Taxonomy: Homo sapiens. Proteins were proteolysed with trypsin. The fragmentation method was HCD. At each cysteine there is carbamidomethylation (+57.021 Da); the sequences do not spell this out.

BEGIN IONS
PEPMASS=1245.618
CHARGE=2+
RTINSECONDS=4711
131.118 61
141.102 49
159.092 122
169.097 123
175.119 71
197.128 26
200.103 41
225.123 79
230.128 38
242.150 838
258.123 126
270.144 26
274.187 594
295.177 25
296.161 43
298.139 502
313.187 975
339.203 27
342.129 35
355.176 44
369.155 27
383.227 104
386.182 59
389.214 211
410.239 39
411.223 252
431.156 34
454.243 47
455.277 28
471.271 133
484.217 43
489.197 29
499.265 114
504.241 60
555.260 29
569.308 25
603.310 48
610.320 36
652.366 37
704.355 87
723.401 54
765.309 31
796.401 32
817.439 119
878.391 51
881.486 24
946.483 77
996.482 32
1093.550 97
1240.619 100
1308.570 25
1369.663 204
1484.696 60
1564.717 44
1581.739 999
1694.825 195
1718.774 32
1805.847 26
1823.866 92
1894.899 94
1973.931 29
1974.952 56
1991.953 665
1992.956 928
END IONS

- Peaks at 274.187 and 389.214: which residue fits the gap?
  The step is 115.027; aspartate (D) has residue mass 115.027 and matches it.

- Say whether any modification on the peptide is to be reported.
  No, there is none to report.

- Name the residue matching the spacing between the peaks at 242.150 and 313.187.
  The interval measures 71.037 and matches alanine (A), residue mass 71.037.

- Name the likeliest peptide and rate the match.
  1) LQAWPAELPDEFFELTVDDVR	0.99

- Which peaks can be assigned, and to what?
  141.102 = int(PA-28) | 159.092 = W immonium | 169.097 = int(PA) | 175.119 = y1 | 200.103 = int(QA) | 225.123 = b2-17 | 230.128 = int(AW-28) | 242.150 = b2 | 258.123 = int(AW) | 274.187 = y2 | 295.177 = b3-18 | 296.161 = b3-17 | 298.139 = int(PAE) | 313.187 = b3 | 342.129 = int(PDE) | 355.176 = int(AWP) | 386.182 = int(QAW) | 389.214 = y3 | 411.223 = int(PAEL) | 471.271 = a4 | 484.217 = int(WPAE) | 489.197 = int(PDEF) | 499.265 = b4 | 504.241 = y4 | 603.310 = y5 | 704.355 = y6 | 765.309 = int(PDEFFE) | 796.401 = b7 | 817.439 = y7 | 946.483 = y8 | 996.482 = y17(2+) | 1093.550 = y9 | 1240.619 = y10 | 1369.663 = y11 | 1484.696 = y12 | 1564.717 = y13-17 | 1581.739 = y13 | 1694.825 = y14 | 1805.847 = y15-18 | 1823.866 = y15 | 1894.899 = y16 | 1973.931 = y17-18 | 1991.953 = y17 | 1992.956 = y17+i

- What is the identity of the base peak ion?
  Identity of m/z 1581.739: y13 - the last 13 residues (PDEFFELTVDDVR), charge 1+.